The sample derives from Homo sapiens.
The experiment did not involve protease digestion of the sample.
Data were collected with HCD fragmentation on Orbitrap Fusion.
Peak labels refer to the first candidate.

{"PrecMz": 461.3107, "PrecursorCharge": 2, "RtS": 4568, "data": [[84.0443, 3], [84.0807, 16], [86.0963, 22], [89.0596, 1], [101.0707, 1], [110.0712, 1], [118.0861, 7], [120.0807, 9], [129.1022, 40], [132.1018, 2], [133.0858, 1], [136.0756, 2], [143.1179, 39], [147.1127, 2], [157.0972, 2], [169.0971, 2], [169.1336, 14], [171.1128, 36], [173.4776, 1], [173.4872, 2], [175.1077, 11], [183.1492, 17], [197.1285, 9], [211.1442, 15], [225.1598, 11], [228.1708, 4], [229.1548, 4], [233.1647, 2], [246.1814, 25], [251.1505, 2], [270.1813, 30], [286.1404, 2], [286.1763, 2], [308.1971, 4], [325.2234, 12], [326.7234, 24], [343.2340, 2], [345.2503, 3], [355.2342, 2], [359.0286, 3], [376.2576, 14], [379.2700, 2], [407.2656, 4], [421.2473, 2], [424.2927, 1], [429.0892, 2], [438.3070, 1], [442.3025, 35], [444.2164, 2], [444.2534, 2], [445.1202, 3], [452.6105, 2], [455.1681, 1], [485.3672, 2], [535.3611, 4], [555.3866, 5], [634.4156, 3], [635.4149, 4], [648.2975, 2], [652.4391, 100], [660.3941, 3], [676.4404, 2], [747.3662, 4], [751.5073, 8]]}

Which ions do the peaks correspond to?
- 118.0861: y1 +V
- 246.1814: y2 +K
- 345.2503: y3 +V
- 442.3025: y4 +P
- 555.3866: y5 +L
- 652.4391: y6 +P
- 326.7234: y6(2+)
- 751.5073: y7 +V
- 376.2576: y7(2+)
- 171.1128: b2 +GL
- 270.1813: b3 +V
- 676.4404: b7
- 228.1708: y2-18
- 229.1548: y2-17
- 424.2927: y4-18
- 635.4149: y6-17
- 143.1179: a2
- 169.1336: internal VP-28
- 183.1492: internal PL-28
- 197.1285: internal VP
- 211.1442: internal PL
- 308.1971: internal PLP
- 325.2234: internal PVK
- 407.2656: internal VPLP
- 438.3070: internal LPVK
- 535.3611: internal PLPVK
- 84.0807: imm. K-17
- 86.0963: imm. L/I

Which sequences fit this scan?
GLVPLPVKV
Match confidence: near certain

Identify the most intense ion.
You are looking at y6 at m/z 652.4391, which corresponds to the last 6 residues (PLPVKV), charge 1+.